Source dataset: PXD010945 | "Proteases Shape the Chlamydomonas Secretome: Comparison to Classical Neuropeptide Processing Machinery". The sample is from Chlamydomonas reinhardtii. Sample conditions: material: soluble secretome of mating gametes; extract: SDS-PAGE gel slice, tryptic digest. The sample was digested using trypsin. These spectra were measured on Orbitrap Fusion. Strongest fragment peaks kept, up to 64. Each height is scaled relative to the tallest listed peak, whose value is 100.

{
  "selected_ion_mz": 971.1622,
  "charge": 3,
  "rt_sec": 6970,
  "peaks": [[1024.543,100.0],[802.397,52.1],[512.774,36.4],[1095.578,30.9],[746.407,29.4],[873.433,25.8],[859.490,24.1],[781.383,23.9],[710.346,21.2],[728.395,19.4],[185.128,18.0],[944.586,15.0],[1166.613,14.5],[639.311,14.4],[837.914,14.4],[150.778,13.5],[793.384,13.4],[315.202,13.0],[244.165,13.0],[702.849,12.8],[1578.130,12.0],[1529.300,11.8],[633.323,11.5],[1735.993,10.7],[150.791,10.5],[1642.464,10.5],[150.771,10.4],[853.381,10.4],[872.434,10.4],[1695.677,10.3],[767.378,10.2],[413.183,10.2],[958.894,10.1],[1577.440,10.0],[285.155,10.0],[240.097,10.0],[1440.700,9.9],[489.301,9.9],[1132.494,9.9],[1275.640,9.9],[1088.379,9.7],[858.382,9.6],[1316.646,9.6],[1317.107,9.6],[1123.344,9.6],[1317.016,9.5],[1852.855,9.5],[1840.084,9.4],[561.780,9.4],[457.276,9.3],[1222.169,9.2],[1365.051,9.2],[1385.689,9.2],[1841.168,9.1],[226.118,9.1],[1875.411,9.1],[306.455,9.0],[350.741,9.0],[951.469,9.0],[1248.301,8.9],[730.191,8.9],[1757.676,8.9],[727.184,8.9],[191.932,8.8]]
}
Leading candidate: IALGYDILSEAEEQAAAAAPQAAEAAAAPK, 90%
Mods: none
Formula: C127H203N33O45
Calculated mass: 2910.4611 Da
Explained intensity: 36%
Backbone bonds with an ion: 12 of 29
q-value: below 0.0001
From protein: Heat shock protein 90C (HSP90C, Q66T67)
Protein positions: 752-781
Neutral mass: 2910.465 Da
Assignments: b2+ 185.128 | y2+ 244.165 | internal-AAAA 285.155 | y3+ 315.202 | y5+ 457.276 | y11++ 512.774 | b6+ 633.323 | y8+ 728.395 | b7+ 746.407 | b8+ 859.490 | y11+ 1024.543 | y12+ 1095.578 | y13+ 1166.613 | b12+ 1275.640